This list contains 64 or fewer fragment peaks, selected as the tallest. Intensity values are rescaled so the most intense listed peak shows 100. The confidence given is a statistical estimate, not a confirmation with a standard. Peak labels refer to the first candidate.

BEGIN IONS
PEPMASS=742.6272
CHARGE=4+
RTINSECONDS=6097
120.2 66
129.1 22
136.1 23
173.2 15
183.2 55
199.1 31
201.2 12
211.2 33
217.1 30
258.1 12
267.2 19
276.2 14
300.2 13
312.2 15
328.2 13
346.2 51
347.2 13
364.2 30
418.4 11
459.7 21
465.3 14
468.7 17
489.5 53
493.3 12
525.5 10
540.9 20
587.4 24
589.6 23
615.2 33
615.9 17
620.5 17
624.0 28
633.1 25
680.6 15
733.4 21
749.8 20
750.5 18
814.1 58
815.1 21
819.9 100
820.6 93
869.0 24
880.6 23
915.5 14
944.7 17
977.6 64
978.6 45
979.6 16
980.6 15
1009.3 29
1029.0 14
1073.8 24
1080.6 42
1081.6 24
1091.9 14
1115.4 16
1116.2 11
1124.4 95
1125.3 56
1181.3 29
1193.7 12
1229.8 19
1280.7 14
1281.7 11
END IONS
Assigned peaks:
819.9  y22+++
1124.4  y20++
120.2  Imm-F
977.6  y8
489.5  y8++
346.2  b3-H2O
978.6  y8 13C
1080.6  y9
199.1  b2-H2O
364.2  b3
217.1  b2
1009.3  y18++
1081.6  y9 13C
1073.8  y19++
869.0  y23+++
880.6  y7 or y15++
129.1  y1-H2O
733.4  y6
540.9  y9++
267.2  y4++
620.5  y5
944.7  b17++
1280.7  y11
276.2  y2
493.3  b4-H2O
1193.7  y10
1281.7  y11 13C
Candidate: ESFFPLTEGSLHTIQSLCPFLSKEEK, very strong
Modifications: none
Explained intensity: 51%
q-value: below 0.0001
From protein: E3 ubiquitin-protein ligase listerin (Ltn1, Q6A009)
Position in protein: 1113-1138
Residues whose order the peaks leave open: E1-S2, P5-L6, G9-Q15, P19-F20, K23-E24, E25-K26

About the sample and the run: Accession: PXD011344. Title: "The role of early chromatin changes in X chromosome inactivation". Sample organism: Mus musculus. Cleavage enzyme: trypsin. MS2 spectra: HCD, acquired on Orbitrap Fusion. Expect fragment mass errors of up to 0.5 m/z.